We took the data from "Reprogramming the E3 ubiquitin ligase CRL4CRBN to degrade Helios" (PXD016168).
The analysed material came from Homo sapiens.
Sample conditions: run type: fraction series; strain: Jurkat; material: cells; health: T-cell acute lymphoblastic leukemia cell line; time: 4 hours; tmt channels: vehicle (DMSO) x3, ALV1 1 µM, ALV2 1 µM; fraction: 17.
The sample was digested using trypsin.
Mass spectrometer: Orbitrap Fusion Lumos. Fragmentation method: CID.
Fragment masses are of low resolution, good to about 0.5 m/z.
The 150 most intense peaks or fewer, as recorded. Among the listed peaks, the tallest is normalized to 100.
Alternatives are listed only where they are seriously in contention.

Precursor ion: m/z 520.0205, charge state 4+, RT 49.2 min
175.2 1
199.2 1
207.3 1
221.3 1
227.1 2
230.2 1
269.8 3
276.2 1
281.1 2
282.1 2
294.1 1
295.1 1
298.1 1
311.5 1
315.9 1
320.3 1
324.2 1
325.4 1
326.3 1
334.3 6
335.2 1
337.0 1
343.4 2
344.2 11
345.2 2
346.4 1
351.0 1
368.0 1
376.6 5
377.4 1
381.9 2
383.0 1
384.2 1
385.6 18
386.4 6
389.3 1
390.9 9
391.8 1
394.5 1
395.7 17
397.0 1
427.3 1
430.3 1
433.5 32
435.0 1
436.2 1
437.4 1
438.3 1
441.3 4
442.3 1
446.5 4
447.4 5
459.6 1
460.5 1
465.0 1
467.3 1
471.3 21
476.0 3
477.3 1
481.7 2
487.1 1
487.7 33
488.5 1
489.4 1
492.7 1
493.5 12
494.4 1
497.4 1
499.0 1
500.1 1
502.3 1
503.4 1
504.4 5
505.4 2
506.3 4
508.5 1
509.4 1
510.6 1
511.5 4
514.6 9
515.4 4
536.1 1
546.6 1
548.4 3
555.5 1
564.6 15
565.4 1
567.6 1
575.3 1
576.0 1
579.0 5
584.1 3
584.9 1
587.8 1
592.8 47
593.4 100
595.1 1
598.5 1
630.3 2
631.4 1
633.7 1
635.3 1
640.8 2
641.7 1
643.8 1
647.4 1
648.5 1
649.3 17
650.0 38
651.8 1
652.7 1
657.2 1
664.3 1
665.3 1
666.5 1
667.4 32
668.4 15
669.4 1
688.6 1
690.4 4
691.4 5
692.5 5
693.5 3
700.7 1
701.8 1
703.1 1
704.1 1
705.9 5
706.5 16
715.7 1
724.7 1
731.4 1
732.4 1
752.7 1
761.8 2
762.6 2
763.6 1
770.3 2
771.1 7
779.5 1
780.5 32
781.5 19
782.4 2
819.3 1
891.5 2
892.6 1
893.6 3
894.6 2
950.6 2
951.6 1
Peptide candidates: {"[TMT6plex]-NPPELIGVHC[Carbamidomethyl]THGFNR": "99%"}
PTMs: a TMT 6/10/11-plex tag on the N-terminus and carbamidomethylation on C10
Molecular formula: C88[13C]4H142N27[15N]O25S
Monoisotopic mass: 2076.0526 Da
Mass error: +0.1 ppm
Protein: mRNA-capping enzyme (RNGTT, O60942)
Residues: 117-132
Observed mass: 2076.053 Da
Fragment matches: y10++ (592.8) | b5 (780.5) | b4 (667.4) | y11+++ (433.5) | y12+++ (471.3) | b5 isotope (781.5) | y10+++ (395.7) | y11++ or b4-H2O (649.3) | y9++ (564.6) | b4 isotope (668.4) | y4 (493.5) | b1 (344.2) | y8++ (514.6) | b5++ (390.9) | y12++ (705.9) | y7++ (446.5) | b2 (441.3) | b6 (893.6) | y13++ (770.3) | y4 isotope (494.4) | b2 isotope (442.3)